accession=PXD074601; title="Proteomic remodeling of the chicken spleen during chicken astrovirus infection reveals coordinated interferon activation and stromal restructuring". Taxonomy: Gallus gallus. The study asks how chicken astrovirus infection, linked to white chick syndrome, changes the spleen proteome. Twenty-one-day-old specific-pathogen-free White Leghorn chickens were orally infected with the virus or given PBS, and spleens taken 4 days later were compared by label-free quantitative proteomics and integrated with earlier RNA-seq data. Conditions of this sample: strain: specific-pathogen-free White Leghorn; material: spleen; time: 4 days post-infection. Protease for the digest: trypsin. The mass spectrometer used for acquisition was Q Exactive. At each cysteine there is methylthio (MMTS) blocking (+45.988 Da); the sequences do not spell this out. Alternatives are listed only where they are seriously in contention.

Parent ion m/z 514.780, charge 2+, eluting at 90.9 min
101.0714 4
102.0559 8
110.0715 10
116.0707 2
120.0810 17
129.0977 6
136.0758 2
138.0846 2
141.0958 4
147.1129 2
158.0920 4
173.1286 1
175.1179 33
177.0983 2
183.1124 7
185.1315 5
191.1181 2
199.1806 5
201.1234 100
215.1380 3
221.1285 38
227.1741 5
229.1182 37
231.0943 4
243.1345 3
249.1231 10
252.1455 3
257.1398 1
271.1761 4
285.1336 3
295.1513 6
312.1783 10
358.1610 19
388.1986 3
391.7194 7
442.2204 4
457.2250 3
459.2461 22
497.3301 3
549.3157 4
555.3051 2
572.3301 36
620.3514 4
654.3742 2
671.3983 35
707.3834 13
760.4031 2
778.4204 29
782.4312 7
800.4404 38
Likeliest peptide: DLEVLFHR
Match probability: 0.99
Modifications: none
Formula: C47H73N13O13
Explained intensity: 72%
Bond coverage: 6 of 7
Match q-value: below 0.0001
Source protein: Lamin-B2 (LMNB2, P14732)
Precursor neutral mass: 1027.545 Da
Order not fixed by the main ion series: D1-L2
Matched peaks: {"a2": 201.1234, "y6": 800.4404, "b2": 229.1182, "y4": 572.3301, "y5": 671.3983, "y1": 175.1179, "y3": 459.2461, "b3": 358.1610, "imm(F)": 120.0810, "imm(H)": 110.0715, "y2": 312.1783, "imm(E)": 102.0559, "y6-H2O^2": 391.7194, "y6-H2O": 782.4312, "y2-NH3": 295.1513, "y1-NH3": 158.0920, "y3-NH3": 442.2204, "internal LE-CO": 215.1380, "internal LE": 243.1345, "internal FH": 285.1336, "b4": 457.2250, "y5-NH3": 654.3742, "y4-NH3": 555.3051, "internal FH-CO": 257.1398}